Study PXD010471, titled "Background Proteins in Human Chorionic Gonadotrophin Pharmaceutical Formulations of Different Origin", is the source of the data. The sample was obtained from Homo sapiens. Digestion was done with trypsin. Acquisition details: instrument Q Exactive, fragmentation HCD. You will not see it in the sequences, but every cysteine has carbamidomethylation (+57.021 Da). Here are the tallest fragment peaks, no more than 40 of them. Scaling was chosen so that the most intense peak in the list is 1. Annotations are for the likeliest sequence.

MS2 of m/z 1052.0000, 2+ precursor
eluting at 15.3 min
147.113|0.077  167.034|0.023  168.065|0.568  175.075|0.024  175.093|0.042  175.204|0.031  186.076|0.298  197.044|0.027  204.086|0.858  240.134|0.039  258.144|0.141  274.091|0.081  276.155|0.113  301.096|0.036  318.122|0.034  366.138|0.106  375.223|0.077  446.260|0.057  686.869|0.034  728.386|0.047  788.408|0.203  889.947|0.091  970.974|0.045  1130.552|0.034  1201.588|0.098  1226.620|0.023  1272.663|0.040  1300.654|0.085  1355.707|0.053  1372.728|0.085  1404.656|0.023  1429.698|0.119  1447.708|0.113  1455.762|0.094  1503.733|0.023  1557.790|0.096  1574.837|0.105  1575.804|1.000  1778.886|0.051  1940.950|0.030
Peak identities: nothing assigned
Best hit: no peptide assigned
Neutral mass: 2101.985 Da